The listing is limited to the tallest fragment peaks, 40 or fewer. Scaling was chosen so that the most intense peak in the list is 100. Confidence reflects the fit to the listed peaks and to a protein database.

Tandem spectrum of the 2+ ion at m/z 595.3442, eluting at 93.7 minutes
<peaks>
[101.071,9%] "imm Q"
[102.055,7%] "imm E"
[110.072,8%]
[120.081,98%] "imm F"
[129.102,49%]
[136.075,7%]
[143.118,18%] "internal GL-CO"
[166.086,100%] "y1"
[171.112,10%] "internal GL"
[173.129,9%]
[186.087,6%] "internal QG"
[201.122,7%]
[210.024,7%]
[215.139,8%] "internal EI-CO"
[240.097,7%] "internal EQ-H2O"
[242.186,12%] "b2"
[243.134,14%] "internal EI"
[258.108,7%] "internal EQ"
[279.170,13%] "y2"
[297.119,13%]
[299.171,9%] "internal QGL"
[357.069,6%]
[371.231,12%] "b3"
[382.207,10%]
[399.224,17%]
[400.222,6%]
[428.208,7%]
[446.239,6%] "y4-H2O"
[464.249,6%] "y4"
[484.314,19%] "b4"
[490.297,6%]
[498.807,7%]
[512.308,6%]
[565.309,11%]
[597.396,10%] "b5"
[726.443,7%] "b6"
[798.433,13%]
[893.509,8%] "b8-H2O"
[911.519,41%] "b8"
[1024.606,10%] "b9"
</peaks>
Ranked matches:
1. LKEILEQGLF | very strong, 99%
PTMs: none; Chemical formula: C56H92N12O16; Calculated monoisotopic mass: 1188.6754 Da; Share of listed intensity explained: 70%; Backbone bonds with an ion: 7 of 9; Source protein: Protein HTATIP2 (HTATIP2, Q9BUP3); Residues: 35-44; Protein's organism: Homo sapiens; Neutral mass: 1188.674 Da; Order taken from the database: L1-K2, Q7-G8

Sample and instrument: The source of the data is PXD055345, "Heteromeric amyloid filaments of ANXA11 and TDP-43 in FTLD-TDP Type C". Sample species: Homo sapiens. Sample conditions: material: prefrontal cortex, sarkosyl-insoluble filament extract; clinical group: FTLD-TDP type C; extract: sarkosyl-insoluble, chymotrypsin digest; fraction: 1. The protease used was chymotrypsin. Spectra were recorded on Q Exactive Plus using HCD fragmentation.